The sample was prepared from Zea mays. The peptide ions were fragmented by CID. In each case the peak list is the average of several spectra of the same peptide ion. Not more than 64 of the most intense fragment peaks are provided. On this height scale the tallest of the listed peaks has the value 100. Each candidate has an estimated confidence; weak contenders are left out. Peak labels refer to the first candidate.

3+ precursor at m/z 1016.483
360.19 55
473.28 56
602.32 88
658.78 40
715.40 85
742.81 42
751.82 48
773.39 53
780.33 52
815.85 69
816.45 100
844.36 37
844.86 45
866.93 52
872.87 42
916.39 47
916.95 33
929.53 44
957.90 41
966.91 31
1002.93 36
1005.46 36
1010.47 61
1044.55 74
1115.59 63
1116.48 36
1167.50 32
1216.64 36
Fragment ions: y3 +ANR 360.19 | y4 +I 473.28 | y5 +E 602.32 | y6 +L 715.40 | y7 +T 816.45 | y8 +L 929.53 | y9 +D 1044.55 | y10 +A 1115.59 | y11 +T 1216.64 | y16^2+ 773.39 | y18^2+ +TW 916.95 | b12^2+ 658.78 | b13^2+ +W 751.82 | b14^2+ +G 780.33 | b15^2+ +A 815.85 | b16^2+ +G 844.36 | b17^2+ +G 872.87 | b18^2+ +S 916.39 | b19^2+ +T 966.91 | b22^2+ +ADL 1116.48 | b13-H2O^2+ 742.81 | b19-H2O^2+ 957.90 | p-H2O^3+ 1010.47 | b16^2+ 13C 844.86
Plausible peptides:
  MVAHGPSFC[Carbamidomethyl]DITWGAGGSTADLTLEIANR (confidence 99%)
Modified residues: carbamidomethylation on C9
Bond coverage: 16 of 28
Taxon: Zea mays
Residues whose order the peaks leave open: M1-I11, A27-R29